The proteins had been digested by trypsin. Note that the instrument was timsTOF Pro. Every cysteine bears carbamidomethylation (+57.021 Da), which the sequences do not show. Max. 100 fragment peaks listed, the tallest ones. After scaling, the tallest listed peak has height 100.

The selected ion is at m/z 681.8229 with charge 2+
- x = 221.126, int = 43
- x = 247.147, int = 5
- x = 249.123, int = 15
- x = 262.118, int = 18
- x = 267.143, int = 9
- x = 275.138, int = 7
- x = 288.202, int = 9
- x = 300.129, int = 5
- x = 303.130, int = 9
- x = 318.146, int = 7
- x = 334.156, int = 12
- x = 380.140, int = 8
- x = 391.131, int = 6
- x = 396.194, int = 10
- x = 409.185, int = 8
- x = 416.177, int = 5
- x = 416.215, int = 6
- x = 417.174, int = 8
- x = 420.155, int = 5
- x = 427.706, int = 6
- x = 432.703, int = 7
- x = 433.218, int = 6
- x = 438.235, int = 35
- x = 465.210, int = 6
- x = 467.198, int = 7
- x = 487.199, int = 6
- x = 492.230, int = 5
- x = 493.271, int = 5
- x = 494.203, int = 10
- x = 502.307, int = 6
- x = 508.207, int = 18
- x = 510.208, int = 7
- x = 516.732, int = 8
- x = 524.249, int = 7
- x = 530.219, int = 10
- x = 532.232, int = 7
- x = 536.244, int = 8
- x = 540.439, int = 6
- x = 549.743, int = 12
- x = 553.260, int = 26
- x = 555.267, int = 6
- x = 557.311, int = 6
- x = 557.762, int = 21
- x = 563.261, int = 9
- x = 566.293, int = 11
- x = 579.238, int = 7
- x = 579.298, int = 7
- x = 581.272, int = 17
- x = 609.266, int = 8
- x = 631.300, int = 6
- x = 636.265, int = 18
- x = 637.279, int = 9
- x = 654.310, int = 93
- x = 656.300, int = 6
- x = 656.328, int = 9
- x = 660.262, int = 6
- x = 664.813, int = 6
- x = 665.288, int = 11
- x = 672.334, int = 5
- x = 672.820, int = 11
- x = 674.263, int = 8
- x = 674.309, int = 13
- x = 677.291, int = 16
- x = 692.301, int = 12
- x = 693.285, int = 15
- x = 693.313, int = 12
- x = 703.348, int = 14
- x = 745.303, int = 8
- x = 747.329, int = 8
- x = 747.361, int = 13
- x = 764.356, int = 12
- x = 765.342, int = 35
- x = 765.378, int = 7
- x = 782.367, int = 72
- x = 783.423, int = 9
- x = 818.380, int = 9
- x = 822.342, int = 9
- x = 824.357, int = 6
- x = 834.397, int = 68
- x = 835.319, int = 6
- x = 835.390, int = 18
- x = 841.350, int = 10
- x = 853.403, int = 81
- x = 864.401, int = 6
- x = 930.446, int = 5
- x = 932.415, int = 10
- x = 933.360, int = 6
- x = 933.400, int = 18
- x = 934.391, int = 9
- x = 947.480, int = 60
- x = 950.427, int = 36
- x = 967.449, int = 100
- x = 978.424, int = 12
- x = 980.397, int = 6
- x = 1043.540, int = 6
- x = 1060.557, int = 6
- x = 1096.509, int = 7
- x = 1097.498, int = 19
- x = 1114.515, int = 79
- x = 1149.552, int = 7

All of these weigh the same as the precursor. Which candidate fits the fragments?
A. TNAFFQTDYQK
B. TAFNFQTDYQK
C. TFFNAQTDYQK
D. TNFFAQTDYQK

C - TFFNAQTDYQK. Matching the b and y ions to the spectrum gives 6 for A, 6 for B, 12 for C and 7 for D.

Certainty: 0.99
Ion assignments: 221.126 a2 | 249.123 b2 | 262.118 internal FN | 396.194 b3 | 409.185 internal FFN | 416.177 internal AQTD | 438.235 y3 | 492.230 b4-H2O | 508.207 internal QTDY | 553.260 y4 | 557.762 y9++ | 563.261 b5-H2O | 581.272 b5 | 631.300 y10++ | 637.279 y5-NH3 | 654.310 y5 | 672.820 precursor-H2O++ | 692.301 b6-NH3 | 764.356 y6-H2O | 765.342 y6-NH3 | 782.367 y6 | 835.390 y7-H2O | 853.403 y7 | 950.427 y8-NH3 | 967.449 y8 | 1096.509 y9-H2O | 1097.498 y9-NH3 | 1114.515 y9